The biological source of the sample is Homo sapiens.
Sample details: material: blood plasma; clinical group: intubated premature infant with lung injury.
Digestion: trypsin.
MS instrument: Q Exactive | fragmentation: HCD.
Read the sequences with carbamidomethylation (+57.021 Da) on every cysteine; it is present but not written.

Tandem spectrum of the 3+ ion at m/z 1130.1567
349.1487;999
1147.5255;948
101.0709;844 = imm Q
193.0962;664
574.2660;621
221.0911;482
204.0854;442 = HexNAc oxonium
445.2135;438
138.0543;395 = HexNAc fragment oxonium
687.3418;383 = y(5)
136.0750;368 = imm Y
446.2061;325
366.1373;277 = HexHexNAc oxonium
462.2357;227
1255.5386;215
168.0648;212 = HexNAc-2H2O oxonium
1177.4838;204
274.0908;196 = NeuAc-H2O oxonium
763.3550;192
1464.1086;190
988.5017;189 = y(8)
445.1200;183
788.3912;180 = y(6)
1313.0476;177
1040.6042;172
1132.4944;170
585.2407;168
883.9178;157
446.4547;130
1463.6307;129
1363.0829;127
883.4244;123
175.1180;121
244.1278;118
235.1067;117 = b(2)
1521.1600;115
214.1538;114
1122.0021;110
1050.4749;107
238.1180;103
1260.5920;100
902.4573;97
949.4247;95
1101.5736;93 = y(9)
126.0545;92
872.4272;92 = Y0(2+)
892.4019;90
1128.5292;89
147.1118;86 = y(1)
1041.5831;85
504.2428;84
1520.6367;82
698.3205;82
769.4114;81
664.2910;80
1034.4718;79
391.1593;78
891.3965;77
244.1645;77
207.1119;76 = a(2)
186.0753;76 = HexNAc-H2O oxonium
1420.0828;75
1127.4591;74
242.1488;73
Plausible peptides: {"YAASSYLSLTPEQWK with O-linked sugar of composition HexNAc3Hex1NeuAc3 (+1644.577 Da); the site is not settled": 0.90}